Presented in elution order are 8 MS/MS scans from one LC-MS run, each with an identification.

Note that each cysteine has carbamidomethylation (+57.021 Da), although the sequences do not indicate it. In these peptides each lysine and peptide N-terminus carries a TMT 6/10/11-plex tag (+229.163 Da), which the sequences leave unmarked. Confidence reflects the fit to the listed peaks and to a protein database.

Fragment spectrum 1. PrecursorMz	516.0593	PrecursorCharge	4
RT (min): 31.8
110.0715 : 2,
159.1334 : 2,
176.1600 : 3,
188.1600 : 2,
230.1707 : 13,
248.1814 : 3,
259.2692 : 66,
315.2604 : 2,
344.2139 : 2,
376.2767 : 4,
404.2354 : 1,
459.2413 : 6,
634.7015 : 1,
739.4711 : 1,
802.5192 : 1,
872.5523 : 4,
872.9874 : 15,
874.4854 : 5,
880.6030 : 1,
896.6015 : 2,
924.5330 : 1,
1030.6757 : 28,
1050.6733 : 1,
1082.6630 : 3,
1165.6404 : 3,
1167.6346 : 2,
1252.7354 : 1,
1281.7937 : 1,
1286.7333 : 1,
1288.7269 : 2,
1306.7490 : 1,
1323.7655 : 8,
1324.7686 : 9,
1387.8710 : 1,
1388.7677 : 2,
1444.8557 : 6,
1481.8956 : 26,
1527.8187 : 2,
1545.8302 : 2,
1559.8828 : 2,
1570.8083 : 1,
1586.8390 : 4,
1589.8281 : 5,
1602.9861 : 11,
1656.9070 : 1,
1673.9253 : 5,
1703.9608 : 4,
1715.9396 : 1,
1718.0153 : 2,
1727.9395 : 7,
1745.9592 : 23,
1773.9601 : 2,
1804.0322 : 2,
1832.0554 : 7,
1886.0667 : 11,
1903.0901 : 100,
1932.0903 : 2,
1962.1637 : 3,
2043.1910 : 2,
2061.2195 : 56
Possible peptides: {"NDYKGEYKK": "very likely, 90%"}
Labelled peaks: whole tag (230.1707), b1 (344.2139), y1 (376.2767), b2 (459.2413), y3 (896.6015), y5 (1082.6630), y7 (1602.9861), y8 (1718.0153), parent (2061.2195)

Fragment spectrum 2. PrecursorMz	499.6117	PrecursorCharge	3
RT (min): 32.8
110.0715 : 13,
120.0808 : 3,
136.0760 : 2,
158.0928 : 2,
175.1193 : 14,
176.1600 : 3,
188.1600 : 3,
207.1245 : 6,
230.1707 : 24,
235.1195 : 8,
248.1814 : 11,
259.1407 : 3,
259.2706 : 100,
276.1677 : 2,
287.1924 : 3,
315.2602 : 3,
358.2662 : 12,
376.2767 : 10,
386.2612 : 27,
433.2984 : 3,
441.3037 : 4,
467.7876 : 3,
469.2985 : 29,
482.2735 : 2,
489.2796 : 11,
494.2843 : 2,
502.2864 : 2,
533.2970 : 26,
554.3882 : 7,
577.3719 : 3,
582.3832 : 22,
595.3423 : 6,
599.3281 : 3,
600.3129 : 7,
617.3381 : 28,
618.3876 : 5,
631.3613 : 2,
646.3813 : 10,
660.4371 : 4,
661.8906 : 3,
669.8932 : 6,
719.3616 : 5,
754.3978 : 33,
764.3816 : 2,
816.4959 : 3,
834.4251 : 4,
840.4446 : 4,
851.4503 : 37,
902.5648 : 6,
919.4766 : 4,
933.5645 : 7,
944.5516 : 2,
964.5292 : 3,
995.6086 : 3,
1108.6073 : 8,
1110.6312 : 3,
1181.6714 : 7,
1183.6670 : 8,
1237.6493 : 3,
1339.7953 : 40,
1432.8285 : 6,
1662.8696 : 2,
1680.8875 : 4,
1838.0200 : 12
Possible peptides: {"GVM[+15.9949]IPHQNVTR": "near certain, 99%"}
Labelled peaks: imm(H) (110.0715), y1-17 (158.0928), y1 (175.1193), whole tag (230.1707), y2-17 (259.1407), y2 (276.1677), b1 (287.1924), a2 (358.2662), b2 (386.2612), b3-64 (469.2985), y4 (489.2796), b3 (533.2970), b4-64 (582.3832), y5-18 (599.3281), y5-17 (600.3129), y5 (617.3381), a4 (618.3876), b4 (646.3813), y6 (754.3978), b6-64 (816.4959), y7-17 (834.4251), y7 (851.4503), b7-64 (944.5516), y8 (964.5292)

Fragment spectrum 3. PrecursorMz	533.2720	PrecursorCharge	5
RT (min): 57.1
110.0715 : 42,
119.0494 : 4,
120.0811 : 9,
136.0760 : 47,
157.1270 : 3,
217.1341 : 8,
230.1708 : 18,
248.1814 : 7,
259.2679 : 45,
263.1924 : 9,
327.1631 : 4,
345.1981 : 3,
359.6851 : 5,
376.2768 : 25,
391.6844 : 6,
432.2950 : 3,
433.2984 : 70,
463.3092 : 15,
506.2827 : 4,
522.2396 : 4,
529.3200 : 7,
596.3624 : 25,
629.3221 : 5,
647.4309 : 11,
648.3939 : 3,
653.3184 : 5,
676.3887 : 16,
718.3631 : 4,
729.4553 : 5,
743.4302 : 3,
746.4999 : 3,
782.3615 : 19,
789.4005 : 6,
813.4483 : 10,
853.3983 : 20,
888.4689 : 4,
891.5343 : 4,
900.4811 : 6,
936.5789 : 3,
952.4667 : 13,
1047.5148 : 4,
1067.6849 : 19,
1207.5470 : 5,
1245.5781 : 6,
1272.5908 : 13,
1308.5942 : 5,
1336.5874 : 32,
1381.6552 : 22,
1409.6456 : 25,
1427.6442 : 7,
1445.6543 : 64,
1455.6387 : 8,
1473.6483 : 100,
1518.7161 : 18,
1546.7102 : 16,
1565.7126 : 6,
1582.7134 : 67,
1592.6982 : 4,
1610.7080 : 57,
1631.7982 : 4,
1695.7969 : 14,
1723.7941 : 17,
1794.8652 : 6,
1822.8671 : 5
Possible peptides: {"DIAFHSM[+15.9949]CEHHLVPFYGK": "near certain, 99%"}
Labelled peaks: imm(H) (110.0715), imm(F) (120.0811), imm(Y) (136.0760), whole tag (230.1708), b1 (345.1981), y1 (376.2768), y2 (433.2984), b3 (529.3200), y3 (596.3624), a4 (648.3939), b4 (676.3887), y4 (743.4302), b5 (813.4483), b12-18^2 (853.3983), b6 (900.4811), b7 (1047.5148), b8 (1207.5470), b9-64 (1272.5908), a9 (1308.5942), b9 (1336.5874), b10-64 (1409.6456), a10 (1445.6543), b10-18 (1455.6387), b10 (1473.6483), b11-64 (1546.7102), a11 (1582.7134), b11-18 (1592.6982), b11 (1610.7080), a12 (1695.7969), b12 (1723.7941), a13 (1794.8652), b13 (1822.8671)
Probably mixed in: FEM[+15.9949]EAVLASK [z=3] - y2 (463.3092), b2 (506.2827), y4 (647.4309), b3 (653.3184), y5 (746.4999), b4 (782.3615), b6 (952.4667)

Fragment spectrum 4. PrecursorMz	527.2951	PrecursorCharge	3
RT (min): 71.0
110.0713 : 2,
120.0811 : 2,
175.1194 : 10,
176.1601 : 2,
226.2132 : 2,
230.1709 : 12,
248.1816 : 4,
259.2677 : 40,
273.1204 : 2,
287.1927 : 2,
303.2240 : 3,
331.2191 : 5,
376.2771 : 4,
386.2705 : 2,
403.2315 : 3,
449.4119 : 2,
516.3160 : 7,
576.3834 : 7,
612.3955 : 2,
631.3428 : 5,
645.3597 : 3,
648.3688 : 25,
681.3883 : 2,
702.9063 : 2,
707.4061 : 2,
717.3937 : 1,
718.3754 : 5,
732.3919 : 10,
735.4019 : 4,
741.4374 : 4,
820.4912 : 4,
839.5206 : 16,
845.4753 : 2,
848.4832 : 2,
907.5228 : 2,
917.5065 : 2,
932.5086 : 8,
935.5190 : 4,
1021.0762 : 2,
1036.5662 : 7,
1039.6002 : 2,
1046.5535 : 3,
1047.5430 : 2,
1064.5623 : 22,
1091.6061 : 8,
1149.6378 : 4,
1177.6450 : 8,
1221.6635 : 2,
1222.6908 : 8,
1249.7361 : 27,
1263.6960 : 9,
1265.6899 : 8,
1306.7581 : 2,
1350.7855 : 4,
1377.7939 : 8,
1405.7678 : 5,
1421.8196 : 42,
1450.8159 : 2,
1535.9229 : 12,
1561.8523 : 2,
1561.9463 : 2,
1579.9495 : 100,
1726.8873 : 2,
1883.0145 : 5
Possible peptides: {"RFDSLSELLDR": "near certain, 99%"}
Labelled peaks: imm(F) (120.0811), y1 (175.1194), whole tag (230.1709), y2-17 (273.1204), b1 (386.2705), y3 (403.2315), y4 (516.3160), b3-17 (631.3428), y5 (645.3597), b3 (648.3688), a4 (707.4061), b4-18 (717.3937), b4-17 (718.3754), y6 (732.3919), b4 (735.4019), a5 (820.4912), y7 (845.4753), b5 (848.4832), a6 (907.5228), b6-18 (917.5065), y8 (932.5086), b6 (935.5190), a7 (1036.5662), b7-18 (1046.5535), y9 (1047.5430), b7 (1064.5623), b8 (1177.6450), b10 (1405.7678)

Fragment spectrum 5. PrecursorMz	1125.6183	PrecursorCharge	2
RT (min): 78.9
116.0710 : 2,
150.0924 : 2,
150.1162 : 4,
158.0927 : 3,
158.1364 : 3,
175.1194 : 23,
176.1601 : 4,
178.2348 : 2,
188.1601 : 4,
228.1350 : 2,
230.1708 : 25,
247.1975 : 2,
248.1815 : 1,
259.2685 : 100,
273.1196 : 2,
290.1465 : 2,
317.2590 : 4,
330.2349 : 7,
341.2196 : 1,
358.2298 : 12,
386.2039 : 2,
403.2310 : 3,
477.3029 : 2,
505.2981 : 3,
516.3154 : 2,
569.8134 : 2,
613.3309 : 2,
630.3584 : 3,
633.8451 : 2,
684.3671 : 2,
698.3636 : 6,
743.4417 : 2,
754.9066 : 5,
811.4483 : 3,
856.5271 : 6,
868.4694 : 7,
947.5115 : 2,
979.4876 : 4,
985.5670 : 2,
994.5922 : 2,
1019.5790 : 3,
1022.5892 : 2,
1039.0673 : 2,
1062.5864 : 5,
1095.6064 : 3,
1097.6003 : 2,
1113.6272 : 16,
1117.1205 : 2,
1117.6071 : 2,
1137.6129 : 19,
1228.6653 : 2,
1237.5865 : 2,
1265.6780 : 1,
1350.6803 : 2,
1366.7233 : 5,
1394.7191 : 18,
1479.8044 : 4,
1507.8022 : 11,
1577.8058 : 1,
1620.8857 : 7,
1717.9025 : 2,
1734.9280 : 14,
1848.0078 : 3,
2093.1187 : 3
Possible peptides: {"QFCKDQELLNILDR": "near certain, 99%"}
Labelled peaks: y1-17 (158.0927), y1 (175.1194), int. LN (228.1350), whole tag (230.1708), y2-17 (273.1196), y2 (290.1465), a1 (330.2349), int. LLN (341.2196), b1 (358.2298), y3-17 (386.2039), y3 (403.2310), a2 (477.3029), b2 (505.2981), y4 (516.3154), y5-17 (613.3309), y5 (630.3584), y6 (743.4417), y7 (856.5271), y8 (985.5670), a4 (994.5922), b4 (1022.5892), y9 (1113.6272), b5 (1137.6129), y10 (1228.6653), b6 (1265.6780), a7 (1366.7233), b7 (1394.7191), a8 (1479.8044), b8 (1507.8022), b9 (1620.8857), b10-17 (1717.9025), b10 (1734.9280), b11 (1848.0078)

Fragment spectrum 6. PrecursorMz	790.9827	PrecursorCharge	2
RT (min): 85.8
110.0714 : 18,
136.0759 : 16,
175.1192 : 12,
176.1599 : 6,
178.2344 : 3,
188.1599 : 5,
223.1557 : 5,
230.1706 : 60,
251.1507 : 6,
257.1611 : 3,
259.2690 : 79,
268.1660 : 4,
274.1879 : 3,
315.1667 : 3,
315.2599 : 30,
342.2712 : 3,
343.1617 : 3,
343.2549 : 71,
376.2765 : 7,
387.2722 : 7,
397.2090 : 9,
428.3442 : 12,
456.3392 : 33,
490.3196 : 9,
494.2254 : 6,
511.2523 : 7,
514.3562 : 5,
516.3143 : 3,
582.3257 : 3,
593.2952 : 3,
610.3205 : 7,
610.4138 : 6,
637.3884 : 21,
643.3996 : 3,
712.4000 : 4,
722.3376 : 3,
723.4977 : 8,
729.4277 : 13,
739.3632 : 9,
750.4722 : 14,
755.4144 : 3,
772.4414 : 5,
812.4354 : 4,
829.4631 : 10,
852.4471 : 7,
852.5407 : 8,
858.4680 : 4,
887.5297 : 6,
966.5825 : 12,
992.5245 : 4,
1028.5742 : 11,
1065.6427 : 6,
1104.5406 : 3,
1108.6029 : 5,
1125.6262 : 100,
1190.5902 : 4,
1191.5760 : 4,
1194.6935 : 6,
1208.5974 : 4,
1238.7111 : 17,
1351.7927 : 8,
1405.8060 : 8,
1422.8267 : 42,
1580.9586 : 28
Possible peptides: {"LIPGLENVEIVR": "near certain, 99%"}
Labelled peaks: y1 (175.1192), whole tag (230.1706), y2-17 (257.1611), int. IPG (268.1660), y2 (274.1879), a1 (315.2599), int. ENV (343.1617), b1 (343.2549), y3 (387.2722), int. PGLE (397.2090), a2 (428.3442), b2 (456.3392), int. PGLEN (511.2523), y4 (516.3143), int. PGLENV (610.3205), b4 (610.4138), y6-17 (712.4000), b5 (723.4977), y6 (729.4277), b6 (852.5407), y7 (858.4680), b7 (966.5825), y9 (1028.5742), b8 (1065.6427), y10-17 (1108.6029), y10 (1125.6262), b9 (1194.6935), y11 (1238.7111), parent (1580.9586)

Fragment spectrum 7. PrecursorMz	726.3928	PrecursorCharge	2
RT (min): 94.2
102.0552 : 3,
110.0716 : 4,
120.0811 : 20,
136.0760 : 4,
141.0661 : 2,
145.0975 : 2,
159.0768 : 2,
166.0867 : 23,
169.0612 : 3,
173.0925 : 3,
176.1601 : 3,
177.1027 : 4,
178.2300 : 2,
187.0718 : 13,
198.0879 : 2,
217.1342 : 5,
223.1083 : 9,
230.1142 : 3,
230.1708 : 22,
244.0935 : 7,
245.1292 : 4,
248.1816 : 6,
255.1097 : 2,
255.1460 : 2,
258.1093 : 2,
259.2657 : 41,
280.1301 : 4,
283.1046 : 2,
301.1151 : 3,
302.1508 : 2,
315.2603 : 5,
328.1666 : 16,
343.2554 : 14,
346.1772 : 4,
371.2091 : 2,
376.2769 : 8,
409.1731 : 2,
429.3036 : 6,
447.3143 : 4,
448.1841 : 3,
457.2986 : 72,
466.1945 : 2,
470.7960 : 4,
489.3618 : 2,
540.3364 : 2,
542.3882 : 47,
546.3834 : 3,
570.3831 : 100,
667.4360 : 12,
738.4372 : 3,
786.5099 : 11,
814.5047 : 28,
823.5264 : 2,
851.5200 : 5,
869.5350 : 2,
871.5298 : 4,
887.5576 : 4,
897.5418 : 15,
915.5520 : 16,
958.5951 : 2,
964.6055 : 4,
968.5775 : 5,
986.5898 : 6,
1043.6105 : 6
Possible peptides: {"LNIPFTAGEGGF": "near certain, 99%"}
Labelled peaks: imm(E) (102.0552), imm(F) (120.0811), int. TA-28 (145.0975), int. GE-28 (159.0768), y1 (166.0867), int. GE-18 (169.0612), int. TA (173.0925), int. GE (187.0718), int. PF-28 (217.1342), y2 (223.1083), int. TAG (230.1142), whole tag (230.1708), int. GEG (244.0935), int. PF (245.1292), int. AGE (258.1093), y3 (280.1301), int. GEGG (301.1151), a1 (315.2603), int. PFT-18 (328.1666), b1 (343.2554), int. PFT (346.1772), y4 (409.1731), a2 (429.3036), y5-18 (448.1841), b2 (457.2986), y5 (466.1945), a3 (542.3882), b3 (570.3831), b4 (667.4360), a5 (786.5099), b5 (814.5047), a6 (887.5576), b6-18 (897.5418), b6 (915.5520), a7 (958.5951), b7-18 (968.5775), b7 (986.5898), b8 (1043.6105)

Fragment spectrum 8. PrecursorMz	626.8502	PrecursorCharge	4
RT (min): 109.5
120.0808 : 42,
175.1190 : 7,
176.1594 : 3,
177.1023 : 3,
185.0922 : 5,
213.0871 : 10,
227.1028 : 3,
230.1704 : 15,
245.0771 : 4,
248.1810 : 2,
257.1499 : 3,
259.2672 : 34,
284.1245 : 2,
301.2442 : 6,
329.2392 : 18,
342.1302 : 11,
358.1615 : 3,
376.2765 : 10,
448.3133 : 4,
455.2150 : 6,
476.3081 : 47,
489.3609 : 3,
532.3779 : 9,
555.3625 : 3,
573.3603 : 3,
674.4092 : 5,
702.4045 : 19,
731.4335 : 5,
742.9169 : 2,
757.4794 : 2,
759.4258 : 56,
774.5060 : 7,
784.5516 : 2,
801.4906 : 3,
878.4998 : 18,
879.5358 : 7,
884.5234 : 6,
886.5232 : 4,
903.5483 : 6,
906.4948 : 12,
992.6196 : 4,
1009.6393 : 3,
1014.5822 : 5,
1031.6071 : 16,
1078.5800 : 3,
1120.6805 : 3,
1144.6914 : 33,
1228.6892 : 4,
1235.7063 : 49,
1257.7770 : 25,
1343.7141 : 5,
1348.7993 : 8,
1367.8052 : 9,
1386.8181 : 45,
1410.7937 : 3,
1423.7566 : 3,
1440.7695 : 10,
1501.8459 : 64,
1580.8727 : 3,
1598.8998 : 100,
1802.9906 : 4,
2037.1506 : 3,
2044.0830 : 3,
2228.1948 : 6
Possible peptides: {"VFPEGFPDELLQELEKR": "near certain, 99%"}
Labelled peaks: imm(F) (120.0808), y1 (175.1190), int. PD-28 (185.0922), int. PD (213.0871), int. PE (227.1028), whole tag (230.1704), int. DE (245.0771), int. PEG (284.1245), a1 (301.2442), b1 (329.2392), int. PDE (342.1302), int. DEL (358.1615), a2 (448.3133), int. PDEL (455.2150), b2 (476.3081), y2 (532.3779), b3 (573.3603), a4 (674.4092), b4 (702.4045), a5 (731.4335), y10-17^2 (742.9169), y4-17 (757.4794), b5 (759.4258), y4 (774.5060), a6 (878.4998), y5-17 (886.5232), y5 (903.5483), b6 (906.4948), y6-17 (1014.5822), y6 (1031.6071), y7 (1144.6914), y8 (1257.7770), y9 (1386.8181), y10 (1501.8459), y11 (1598.8998), y13 (1802.9906)

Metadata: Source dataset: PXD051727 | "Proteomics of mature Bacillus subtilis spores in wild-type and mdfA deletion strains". organism=Bacillus subtilis PY79. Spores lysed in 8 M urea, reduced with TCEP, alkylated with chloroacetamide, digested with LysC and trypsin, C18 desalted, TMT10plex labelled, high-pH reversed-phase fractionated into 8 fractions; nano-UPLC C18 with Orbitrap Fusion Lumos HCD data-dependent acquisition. Conditions of this sample: strain: PY79; material: mature spores; extract: high pH reversed-phase peptide fraction; fraction: 5. The protease here was trypsin.